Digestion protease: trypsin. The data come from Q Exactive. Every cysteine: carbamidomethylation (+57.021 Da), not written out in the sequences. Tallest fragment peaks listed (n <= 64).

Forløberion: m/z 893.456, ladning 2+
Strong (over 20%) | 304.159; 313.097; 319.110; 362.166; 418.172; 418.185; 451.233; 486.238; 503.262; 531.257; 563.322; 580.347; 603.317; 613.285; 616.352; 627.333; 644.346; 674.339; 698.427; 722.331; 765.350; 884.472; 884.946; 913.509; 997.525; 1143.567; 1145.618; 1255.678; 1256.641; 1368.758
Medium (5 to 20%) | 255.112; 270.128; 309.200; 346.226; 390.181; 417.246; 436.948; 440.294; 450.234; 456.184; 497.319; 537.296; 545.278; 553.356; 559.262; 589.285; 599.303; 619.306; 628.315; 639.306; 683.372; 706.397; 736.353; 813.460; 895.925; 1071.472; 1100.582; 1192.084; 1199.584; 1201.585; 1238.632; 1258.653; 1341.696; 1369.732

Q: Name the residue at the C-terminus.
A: Arginine, symbol R.

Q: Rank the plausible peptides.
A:
- GM[Oxidation]NVLLNDTNPLALER (99%)

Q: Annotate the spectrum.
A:
- 304.159: y2
- 417.246: y3
- 698.427: y6
- 913.509: y8
- 1255.678: y11
- 1368.758: y12
- 319.110: b3
- 418.172: b4
- 531.257: b5
- 644.346: b6
- 1238.632: y11-NH3
- 580.347: b6-CH4SO
- 1071.472: b10-NH3
- 390.181: a4
- 503.262: a5
- 616.352: a6
- 884.472: parent-H2O^2
- 884.946: parent-NH3^2

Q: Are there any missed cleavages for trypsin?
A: None present.

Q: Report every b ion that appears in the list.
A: b3, b4, b5 and b6.